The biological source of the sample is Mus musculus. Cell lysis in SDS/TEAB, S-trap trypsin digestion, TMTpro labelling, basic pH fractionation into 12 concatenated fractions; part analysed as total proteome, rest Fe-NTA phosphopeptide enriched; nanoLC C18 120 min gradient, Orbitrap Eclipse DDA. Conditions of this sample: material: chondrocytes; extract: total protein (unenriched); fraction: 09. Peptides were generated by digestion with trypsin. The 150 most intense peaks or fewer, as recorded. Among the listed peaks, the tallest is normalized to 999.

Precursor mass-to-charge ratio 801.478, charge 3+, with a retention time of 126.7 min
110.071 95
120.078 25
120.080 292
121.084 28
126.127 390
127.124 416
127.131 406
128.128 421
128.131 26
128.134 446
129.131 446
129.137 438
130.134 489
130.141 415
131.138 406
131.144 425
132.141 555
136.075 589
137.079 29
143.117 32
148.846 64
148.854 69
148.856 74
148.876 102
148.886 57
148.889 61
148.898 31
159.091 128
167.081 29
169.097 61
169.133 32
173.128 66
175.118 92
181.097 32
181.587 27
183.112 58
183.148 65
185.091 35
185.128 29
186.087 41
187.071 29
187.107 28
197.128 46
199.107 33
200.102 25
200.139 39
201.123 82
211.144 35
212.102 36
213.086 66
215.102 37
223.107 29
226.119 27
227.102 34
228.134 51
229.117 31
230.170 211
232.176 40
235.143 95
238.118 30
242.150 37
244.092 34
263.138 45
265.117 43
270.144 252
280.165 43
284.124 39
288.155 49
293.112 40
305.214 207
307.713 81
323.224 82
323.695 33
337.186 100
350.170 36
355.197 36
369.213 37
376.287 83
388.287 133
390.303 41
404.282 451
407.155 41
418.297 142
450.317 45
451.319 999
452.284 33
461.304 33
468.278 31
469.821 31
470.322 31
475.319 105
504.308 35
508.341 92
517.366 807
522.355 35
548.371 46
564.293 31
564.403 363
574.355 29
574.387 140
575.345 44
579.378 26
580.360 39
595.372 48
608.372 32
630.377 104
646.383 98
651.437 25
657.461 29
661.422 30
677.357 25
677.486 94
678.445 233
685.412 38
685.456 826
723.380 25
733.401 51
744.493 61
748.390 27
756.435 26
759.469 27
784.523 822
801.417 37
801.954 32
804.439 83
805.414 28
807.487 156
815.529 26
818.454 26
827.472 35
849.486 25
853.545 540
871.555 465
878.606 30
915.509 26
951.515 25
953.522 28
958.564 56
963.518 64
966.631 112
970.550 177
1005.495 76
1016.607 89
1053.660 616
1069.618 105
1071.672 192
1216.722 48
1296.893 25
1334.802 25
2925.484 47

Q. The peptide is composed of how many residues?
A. Its length is 16 residues.

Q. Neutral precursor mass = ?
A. Subtract 1.00728 from the m/z and multiply the result by 3: 2401.412 Da.

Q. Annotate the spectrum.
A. 451.319 [y1 +K[+304.2071]], 564.403 [y2 +L], 678.445 [y3 +N], 807.487 [y4 +E], 970.550 [y5 +Y], 1069.618 [y6 +V], 404.282 [b1 +[+304.2071]-V], 517.366 [b2 +I], 685.456 [b4 +PA], 784.523 [b5 +V], 871.555 [b6 +S], 1071.672 [b8 +IS], 661.422 [y3-NH3], 953.522 [y5-NH3], 853.545 [b6-H2O], 966.631 [b7-H2O], 1053.660 [b8-H2O], 1216.722 [b9-H2O], 376.287 [a1], 657.461 [a4], 169.097 [int(PA)], 173.128 [int(SI-CO)], 183.112 [int(SI-H2O)], 183.148 [int(IP-CO)], 187.107 [int(VS)], 200.139 [int(NL-CO)], 201.123 [int(SI)], 211.144 [int(IP)], 228.134 [int(NL)], 235.143 [int(YV-CO)], 244.092 [int(EN)], 263.138 [int(YV)], 265.117 [int(YE-CO)], 270.144 [int(SIS-H2O)], 288.155 [int(SIS)], 293.112 [int(YE)], 350.170 [int(SYV)], 355.197 [int(PAVS)], 407.155 [int(YEN)], 468.278 [int(PAVSI)], 136.075 [Imm-Y], 305.214 [intact tag], 126.127 [reporter], 127.124 [reporter], 127.131 [reporter], 128.128 [reporter], 128.131 [reporter], 128.134 [reporter], 129.131 [reporter], 129.137 [reporter], 130.134 [reporter], 130.141 [reporter], 131.138 [reporter], 131.144 [reporter], 132.141 [reporter], 137.079 [Imm-Y M+1]

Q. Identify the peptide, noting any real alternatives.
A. [+304.2071]-VIPAVSISYVVYENLK[+304.2071]
How sure: secure, 99%

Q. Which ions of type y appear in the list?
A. y1, y2, y3, y4, y5 and y6.